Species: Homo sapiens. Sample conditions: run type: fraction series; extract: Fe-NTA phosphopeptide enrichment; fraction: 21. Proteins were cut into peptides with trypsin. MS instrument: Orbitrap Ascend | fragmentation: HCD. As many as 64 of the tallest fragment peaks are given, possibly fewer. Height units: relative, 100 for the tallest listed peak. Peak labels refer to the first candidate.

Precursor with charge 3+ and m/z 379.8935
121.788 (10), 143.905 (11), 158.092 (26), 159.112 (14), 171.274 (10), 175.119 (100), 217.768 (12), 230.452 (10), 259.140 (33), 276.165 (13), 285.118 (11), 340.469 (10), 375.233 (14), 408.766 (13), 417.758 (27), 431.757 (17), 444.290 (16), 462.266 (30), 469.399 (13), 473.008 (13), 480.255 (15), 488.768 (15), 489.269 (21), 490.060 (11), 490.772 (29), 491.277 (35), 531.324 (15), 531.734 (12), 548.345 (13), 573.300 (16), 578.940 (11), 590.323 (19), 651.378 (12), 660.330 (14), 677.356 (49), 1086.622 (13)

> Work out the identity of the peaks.
175.119 is y1 +R, 276.165 is y2 +T, 375.233 is y3 +V, 462.266 is y4 +S, 590.323 is y5 +Q, 677.356 is y6 +S, 548.345 is b2 +[TMTpro]-RS, 431.757 is b5++ +QSV, 158.092 is y1-NH3, 259.140 is y2-NH3, 573.300 is y5-NH3, 660.330 is y6-NH3, 531.324 is b2-NH3

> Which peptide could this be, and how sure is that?
[TMTpro]-RSQSVTR, probability 0.99

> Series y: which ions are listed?
y1, y2, y3, y4, y5 and y6.

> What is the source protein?
Cdc42 effector protein 4 (CDC42EP4, Q9H3Q1), residues 88 to 94.

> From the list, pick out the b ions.
b2 and b5.

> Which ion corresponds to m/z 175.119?
m/z 175.119, ion y1, the last residue (R), charge 1+.